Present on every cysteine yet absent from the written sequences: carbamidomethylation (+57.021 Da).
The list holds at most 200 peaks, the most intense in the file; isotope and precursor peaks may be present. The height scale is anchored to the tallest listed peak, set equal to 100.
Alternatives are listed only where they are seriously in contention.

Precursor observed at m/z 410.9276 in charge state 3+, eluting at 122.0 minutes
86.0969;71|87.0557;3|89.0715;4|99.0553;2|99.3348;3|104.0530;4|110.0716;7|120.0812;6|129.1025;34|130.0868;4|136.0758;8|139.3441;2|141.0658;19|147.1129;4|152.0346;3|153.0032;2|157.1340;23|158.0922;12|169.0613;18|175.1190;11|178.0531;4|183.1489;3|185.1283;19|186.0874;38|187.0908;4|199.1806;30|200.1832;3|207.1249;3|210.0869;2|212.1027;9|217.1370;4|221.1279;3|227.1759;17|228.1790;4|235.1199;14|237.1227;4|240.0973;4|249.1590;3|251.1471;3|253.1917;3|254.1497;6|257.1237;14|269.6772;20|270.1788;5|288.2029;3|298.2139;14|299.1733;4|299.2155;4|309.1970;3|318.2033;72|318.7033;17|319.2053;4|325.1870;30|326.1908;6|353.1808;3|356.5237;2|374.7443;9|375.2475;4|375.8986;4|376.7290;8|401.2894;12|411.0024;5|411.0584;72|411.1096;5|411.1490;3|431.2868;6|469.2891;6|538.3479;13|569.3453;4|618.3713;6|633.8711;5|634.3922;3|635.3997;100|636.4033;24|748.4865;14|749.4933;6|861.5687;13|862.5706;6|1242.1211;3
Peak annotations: 175.1190 is y1 +R, 288.2029 is y2 +I, 401.2894 is y3 +I, 538.3479 is y4 +H, 269.6772 is y4++, 635.3997 is y5 +P, 318.2033 is y5++, 748.4865 is y6 +L, 374.7443 is y6++, 861.5687 is y7 +L, 431.2868 is y7++, 186.0874 is b2 +AN, 257.1237 is b3 +A, 618.3713 is y5-NH3, 169.0613 is b2-NH3, 240.0973 is b3-NH3, 353.1808 is b4-NH3, 158.0922 is a2, 157.1340 is AI-CO internal, 185.1283 is AI internal, 199.1806 is IL-CO internal, 207.1249 is PH-CO internal, 227.1759 is IL internal, 235.1199 is PH internal, 298.2139 is AIL internal, 299.1733 is NAI internal, 86.0969 is L/I immonium, 87.0557 is N immonium, 110.0716 is H immonium, 187.0908 is b2 iso1, 200.1832 is IL-CO internal iso1, 228.1790 is IL internal iso1, 270.1788 is y4++ iso1, 299.2155 is AIL internal iso1, 318.7033 is y5++ iso1, 319.2053 is y5++ iso2, 375.2475 is y6++ iso1, 636.4033 is y5 iso1, 749.4933 is y6 iso1, 862.5706 is y7 iso1
Top hit: ANAILLPHIIR
Confidence: 0.99
PTMs: none | Elemental formula: C57H99N17O13 | Theoretical neutral mass: 1229.7608 Da | Precursor error: +0.1 ppm | Cleavages seen: 9 of 10 | Residues the ladder does not order: A1-N2

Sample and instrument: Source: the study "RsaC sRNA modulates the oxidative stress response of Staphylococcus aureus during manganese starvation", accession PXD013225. The sample was sourced from Staphylococcus aureus. Experimental condition: material: cytoplasmic proteins; method: label-free nanoLC-MS/MS. Digestion of the proteins employed trypsin.